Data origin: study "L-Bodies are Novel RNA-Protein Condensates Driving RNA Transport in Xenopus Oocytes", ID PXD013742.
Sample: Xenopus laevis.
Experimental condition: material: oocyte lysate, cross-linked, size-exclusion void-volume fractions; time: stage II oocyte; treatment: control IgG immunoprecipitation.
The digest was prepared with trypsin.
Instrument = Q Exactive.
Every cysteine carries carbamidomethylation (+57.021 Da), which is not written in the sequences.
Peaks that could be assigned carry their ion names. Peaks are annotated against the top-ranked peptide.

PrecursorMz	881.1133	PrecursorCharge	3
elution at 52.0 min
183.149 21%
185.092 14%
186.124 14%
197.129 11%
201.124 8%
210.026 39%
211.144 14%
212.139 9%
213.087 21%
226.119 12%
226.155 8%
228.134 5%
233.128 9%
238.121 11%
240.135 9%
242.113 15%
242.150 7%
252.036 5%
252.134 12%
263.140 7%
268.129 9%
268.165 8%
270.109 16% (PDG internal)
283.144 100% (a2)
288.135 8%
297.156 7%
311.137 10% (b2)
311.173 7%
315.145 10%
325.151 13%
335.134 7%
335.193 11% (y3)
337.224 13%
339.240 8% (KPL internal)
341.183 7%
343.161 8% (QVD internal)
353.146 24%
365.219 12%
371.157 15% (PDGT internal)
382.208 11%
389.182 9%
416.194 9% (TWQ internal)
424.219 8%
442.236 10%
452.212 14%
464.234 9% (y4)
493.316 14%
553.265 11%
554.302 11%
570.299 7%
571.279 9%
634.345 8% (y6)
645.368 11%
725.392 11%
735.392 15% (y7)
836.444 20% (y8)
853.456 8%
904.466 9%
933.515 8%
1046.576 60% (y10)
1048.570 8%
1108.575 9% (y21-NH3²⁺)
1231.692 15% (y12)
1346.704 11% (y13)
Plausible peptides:
  YFPDGTVTWQVDGKPLTTGIETSK isolated at M+1 85%
Modified residues: none; Elemental formula: C120H182N28O39; Calculated monoisotopic mass: 2639.3119 Da; Bonds covered: 9 of 23; Neutral mass: 2640.318 Da (M+1 peak); Stretches of unproven order: Y1-F2, P3-V11, G13-K14, P15-L16, G19-I20, T22-K24